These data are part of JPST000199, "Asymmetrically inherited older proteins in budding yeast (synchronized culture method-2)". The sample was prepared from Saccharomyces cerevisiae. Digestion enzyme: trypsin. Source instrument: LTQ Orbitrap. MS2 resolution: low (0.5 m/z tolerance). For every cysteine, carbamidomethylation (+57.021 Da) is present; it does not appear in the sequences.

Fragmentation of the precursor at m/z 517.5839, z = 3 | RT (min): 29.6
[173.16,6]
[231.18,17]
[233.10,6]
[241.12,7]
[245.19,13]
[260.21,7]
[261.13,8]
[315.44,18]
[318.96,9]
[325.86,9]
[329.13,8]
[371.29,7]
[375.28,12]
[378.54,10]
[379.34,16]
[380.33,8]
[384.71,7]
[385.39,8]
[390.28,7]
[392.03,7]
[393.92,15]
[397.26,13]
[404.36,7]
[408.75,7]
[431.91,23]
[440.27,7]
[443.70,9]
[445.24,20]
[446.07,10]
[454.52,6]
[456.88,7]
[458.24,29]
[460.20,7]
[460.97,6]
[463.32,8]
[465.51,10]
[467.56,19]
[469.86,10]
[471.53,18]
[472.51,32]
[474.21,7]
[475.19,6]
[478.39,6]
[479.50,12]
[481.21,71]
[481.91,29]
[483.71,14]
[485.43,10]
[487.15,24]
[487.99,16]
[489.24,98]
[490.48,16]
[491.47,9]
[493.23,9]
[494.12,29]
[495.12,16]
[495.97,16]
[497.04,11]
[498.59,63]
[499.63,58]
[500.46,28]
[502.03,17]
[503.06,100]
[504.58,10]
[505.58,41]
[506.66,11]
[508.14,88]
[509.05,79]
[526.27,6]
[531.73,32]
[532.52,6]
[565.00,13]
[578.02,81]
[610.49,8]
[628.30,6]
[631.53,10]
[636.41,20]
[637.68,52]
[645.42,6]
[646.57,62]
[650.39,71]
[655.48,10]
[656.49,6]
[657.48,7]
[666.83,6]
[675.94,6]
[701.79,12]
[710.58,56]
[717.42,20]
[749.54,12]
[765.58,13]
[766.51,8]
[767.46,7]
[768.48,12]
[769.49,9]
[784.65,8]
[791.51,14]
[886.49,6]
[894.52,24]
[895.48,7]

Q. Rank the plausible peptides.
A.
  MKHPYEEFPTGSK, 99%

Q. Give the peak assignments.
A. y5 at 489.24 | y10(2+) at 578.02 | b11-H2O(2+) at 650.39 | y11(2+) at 646.57 | y12(2+) at 710.58 | b8(2+) at 531.73 | b7(2+) at 458.24 | y8 at 894.52 | y6 at 636.41 | b6(2+) at 393.92 | b3 at 397.26 | y7 at 765.58 | y6(2+) at 318.96 | y7 iso1 at 766.51 | y8 iso1 at 895.48 | b2 at 260.21 | b5 at 657.48

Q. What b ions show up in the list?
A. b2, b3, b5, b6, b7 and b8.

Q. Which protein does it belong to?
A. RNA-binding protein VTS1 (VTS1, Q08831), residues 1 to 13.

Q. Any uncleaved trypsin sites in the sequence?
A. Uncut after K2; total 1.